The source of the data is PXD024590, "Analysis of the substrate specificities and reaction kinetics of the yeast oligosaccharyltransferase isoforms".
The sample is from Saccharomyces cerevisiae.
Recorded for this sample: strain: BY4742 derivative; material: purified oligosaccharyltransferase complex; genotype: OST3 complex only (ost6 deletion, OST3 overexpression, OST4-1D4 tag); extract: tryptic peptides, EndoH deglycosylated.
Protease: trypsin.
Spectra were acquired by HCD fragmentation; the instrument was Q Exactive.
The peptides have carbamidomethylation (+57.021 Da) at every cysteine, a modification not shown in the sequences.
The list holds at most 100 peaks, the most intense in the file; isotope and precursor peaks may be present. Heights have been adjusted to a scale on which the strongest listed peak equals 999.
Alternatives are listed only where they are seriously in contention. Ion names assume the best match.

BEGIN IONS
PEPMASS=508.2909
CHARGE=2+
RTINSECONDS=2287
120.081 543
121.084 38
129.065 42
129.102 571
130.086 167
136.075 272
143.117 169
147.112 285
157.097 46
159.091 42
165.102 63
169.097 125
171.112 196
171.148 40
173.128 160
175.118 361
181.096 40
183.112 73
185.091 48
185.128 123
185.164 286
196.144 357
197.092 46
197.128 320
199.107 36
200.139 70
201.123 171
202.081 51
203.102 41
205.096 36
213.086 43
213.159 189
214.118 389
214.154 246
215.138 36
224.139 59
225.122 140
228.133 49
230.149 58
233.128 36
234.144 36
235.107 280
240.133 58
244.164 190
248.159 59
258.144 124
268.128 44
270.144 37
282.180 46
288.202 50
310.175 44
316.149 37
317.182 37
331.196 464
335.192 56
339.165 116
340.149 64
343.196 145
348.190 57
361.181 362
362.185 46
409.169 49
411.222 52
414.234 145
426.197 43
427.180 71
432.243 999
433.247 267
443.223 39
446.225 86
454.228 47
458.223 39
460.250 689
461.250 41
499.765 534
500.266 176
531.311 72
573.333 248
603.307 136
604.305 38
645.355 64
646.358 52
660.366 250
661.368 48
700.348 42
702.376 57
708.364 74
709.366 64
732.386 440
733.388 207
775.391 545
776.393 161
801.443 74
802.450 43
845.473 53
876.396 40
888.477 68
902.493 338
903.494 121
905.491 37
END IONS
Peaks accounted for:
y1+ +K 147.11
y2+ +T 248.16
y3+ +S 335.19
y4+ +P 432.24
y5+ +V 531.31
y6+ +N 645.36
y7+ +S 732.39
y8+ +L 845.47
y9+ +G 902.49
b2+ +LG 171.11
y1-H2O+ 129.10
y1-NH3+ 130.09
y2-H2O+ 230.15
y3-H2O+ 317.18
y4-H2O+ 414.23
a2+ 143.12
int. GLS-H2O 240.13
int. GLS 258.14
y4+ iso1 433.25
y6+ iso1 646.36
y7+ iso1 733.39
y9+ iso1 903.49
Plausible peptides:
* LGLSNVPSTK (99%)
PTMs: none
Molecular formula: C44H78N12O15
Calculated monoisotopic mass: 1014.5710 Da
Explained intensity: 30%
Source protein: Protein STB1 (STB1, P42845)
Neutral mass: 1014.567 Da
Order taken from the database: none